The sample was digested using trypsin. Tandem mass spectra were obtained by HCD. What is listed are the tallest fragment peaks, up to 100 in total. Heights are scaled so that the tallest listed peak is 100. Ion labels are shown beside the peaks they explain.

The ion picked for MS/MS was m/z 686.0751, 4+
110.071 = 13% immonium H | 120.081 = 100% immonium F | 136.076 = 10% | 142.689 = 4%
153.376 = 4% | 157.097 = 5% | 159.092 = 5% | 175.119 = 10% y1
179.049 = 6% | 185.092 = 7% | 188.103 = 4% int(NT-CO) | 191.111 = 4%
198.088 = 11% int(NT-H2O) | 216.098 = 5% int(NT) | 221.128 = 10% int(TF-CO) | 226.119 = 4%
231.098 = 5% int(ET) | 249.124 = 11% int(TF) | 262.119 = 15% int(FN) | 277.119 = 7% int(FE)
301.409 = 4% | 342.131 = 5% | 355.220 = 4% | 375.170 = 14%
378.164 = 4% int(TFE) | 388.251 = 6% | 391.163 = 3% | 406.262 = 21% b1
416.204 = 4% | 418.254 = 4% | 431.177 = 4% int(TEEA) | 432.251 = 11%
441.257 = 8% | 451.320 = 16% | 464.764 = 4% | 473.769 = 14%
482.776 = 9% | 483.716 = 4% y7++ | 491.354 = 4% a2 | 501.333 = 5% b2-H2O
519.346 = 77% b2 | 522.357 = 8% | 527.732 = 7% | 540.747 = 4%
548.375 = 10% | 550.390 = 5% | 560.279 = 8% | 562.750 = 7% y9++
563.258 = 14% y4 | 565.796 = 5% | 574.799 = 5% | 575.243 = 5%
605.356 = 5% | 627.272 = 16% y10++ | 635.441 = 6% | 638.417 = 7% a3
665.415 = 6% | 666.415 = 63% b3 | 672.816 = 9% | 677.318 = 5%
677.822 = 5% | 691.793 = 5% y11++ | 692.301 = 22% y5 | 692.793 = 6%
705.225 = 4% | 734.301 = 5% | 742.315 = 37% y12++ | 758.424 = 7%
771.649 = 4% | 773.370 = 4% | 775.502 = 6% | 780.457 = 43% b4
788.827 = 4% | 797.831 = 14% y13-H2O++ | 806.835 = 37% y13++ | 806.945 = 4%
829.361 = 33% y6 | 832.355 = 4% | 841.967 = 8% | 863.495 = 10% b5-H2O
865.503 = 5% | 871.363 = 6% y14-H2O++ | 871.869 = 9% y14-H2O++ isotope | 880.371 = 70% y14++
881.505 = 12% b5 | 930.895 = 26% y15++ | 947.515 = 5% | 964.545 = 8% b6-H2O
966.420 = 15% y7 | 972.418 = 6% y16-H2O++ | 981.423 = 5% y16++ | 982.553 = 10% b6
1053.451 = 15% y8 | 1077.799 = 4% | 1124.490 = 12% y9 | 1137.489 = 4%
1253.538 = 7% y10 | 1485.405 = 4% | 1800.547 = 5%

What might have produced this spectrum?
[+304.2071]-TLFNTTFETEEASHHEEC[+57.0215]VR (0.99)

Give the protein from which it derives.
Septin-8 (Septin8, Q8CHH9), residues 63 to 82.

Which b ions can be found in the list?
b1, b2, b3, b4, b5 and b6.

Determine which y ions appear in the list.
y1, y4, y5, y6, y7, y8, y9, y10, y11, y12, y13, y14, y15 and y16.